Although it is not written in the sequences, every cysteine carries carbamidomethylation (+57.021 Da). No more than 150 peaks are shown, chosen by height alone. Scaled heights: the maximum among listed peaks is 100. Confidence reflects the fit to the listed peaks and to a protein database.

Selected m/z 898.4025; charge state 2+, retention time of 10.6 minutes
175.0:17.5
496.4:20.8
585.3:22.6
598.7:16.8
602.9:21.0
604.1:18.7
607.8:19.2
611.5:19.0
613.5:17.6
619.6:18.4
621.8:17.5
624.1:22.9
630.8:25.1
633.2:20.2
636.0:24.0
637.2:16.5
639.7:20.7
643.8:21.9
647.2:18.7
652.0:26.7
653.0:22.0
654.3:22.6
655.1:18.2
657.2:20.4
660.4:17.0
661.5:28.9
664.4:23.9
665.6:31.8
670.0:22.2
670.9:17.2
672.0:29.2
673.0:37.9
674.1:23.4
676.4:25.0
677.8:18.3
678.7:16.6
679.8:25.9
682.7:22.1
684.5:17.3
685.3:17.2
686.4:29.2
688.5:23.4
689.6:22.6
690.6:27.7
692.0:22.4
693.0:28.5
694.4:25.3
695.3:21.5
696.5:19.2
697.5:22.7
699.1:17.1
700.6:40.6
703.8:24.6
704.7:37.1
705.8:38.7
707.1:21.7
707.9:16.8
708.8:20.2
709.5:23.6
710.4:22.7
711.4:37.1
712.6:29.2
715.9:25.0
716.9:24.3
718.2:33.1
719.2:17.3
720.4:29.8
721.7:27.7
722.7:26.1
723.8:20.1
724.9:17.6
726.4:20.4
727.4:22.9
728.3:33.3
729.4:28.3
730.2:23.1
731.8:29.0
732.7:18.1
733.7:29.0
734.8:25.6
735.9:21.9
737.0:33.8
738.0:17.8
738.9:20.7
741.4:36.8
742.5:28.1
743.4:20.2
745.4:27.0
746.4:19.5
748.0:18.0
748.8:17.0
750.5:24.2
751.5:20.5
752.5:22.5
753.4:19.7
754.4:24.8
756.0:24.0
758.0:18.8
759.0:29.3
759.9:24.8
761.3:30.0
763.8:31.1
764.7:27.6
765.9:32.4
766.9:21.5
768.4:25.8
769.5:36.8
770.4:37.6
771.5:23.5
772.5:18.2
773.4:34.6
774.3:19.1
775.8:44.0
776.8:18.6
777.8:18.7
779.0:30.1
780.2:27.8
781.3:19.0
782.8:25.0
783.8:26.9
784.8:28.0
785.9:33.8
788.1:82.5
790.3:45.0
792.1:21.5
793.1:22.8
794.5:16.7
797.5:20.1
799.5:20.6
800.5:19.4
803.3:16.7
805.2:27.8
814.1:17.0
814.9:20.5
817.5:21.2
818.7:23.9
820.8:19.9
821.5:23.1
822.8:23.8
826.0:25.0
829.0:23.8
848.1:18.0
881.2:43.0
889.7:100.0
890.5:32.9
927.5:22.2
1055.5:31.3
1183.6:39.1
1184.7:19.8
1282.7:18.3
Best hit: EQQQVQQHEQNEDR
Confidence: firm
PTMs: none | Formula: C70H110N26O30 | Precursor error: +1.3 ppm | Share of listed intensity explained: 12% | Bonds covered: 8 of 13 | Taxon: Toxoplasma gondii
Assigned peaks: y1+ 175.0, a5+ 585.3, b5+ 613.5, y5+ 661.5, y11++ 705.8, b6+ 741.4, y6+ 790.3, prec-H2O++ 889.7, y7+ 927.5, y8+ 1055.5, y9+ 1183.6, y9+ isotope 1184.7, y10+ 1282.7

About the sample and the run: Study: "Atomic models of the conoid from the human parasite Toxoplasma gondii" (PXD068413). In terms of species, the sample is from Toxoplasma gondii. Protease for the digest: trypsin. Data acquired on Orbitrap Eclipse. The fragment scans are low resolution (about ±0.5 m/z).